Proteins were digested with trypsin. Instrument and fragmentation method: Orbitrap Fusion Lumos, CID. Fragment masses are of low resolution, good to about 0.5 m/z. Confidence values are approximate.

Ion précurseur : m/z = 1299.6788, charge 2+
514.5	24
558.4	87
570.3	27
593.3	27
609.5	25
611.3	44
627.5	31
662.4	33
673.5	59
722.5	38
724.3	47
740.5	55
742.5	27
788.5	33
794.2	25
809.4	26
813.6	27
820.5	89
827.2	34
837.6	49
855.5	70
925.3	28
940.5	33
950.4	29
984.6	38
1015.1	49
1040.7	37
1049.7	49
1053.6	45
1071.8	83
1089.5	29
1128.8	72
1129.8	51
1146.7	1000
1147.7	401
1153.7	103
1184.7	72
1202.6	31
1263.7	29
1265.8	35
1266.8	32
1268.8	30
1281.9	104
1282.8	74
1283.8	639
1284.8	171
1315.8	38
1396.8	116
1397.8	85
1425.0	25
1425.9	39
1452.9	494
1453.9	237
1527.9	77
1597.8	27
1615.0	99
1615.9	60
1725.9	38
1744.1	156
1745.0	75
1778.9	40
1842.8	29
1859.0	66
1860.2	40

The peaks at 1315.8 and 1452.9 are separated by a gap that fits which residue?
The spacing comes out at 137.1. That corresponds to histidine (H), residue mass 137.1.

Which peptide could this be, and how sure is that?
#1 LITELGLDESMIHPTQGTSLLSSR (prob. 0.99)

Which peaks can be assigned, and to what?
558.4,y5-NH3
570.3,b5
609.5,b6-H2O
627.5,b6
662.4,y6
722.5,b7-H2O
740.5,b7
820.5,y8
837.6,b8-H2O
855.5,b8
984.6,b9
1015.1,y19 2+
1049.7,y10
1053.6,b10-H2O
1071.8,b10 or y20 2+
1128.8,y11-H2O
1146.7,y11
1147.7,y11 M+1
1184.7,b11-H2O
1202.6,b11
1265.8,y12-H2O
1283.8,y12
1284.8,y12 M+1
1315.8,b12
1396.8,y13
1397.8,y13 M+1
1452.9,b13
1453.9,b13 M+1
1527.9,y14
1615.0,y15
1615.9,y15 M+1
1725.9,y16-H2O
1744.1,y16
1745.0,y16 M+1
1778.9,b16
1859.0,y17
1860.2,y17 M+1

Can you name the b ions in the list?
b5, b6, b7, b8, b9, b11, b12, b13 and b16.